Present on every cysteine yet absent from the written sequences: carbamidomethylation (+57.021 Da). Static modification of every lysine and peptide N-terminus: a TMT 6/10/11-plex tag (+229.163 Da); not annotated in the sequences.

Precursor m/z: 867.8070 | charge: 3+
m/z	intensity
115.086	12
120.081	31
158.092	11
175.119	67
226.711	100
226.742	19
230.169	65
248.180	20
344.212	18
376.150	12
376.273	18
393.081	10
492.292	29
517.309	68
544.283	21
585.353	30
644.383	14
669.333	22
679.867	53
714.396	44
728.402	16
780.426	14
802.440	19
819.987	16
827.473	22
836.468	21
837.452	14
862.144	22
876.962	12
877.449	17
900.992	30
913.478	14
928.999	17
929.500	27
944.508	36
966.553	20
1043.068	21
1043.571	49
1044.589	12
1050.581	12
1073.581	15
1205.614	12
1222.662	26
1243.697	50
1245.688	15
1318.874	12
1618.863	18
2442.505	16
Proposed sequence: NAGIELRPYDSILQGIDSLAAR
Posterior probability: 99%
PTMs: only the fixed ones
Chemical formula: C111[13C]4H190N31[15N]O36
Calculated monoisotopic mass: 2600.4125 Da
Mass error: -5.1 ppm
Intensity explained: 61%
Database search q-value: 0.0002
Neutral mass: 2600.399 Da
Residues whose order the peaks leave open: A2-I4, P8-Y9, S11-I12, I16-D17, S18-A21
Labelled peaks:
175.119 y(1)
517.309 y(5)
802.440 y(8)
1043.571 y(10)
1618.863 y(15)
944.508 y(17)++
344.212 b(1)
585.353 b(4)
714.396 b(5)
827.473 b(6)
492.292 b(7)++
1243.697 b(9)
679.867 b(10)++
836.468 b(13)++
928.999 b(15)++
1043.068 b(17)++
158.092 y(1)-NH3
728.402 y(7)-NH3
913.478 y(9)-NH3
966.553 b(7)-NH3
862.144 precursor-NH3+++
376.150 int. PYD
230.169 tag ion
929.500 b(15)++ iso1
1044.589 y(10) iso1

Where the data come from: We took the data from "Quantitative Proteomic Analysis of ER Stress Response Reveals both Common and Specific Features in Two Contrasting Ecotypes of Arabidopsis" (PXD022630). Taxon: Arabidopsis thaliana. Sample conditions: material: whole seedlings. Enzymatic digestion was performed using trypsin. MS instrument: Q Exactive | fragmentation: HCD.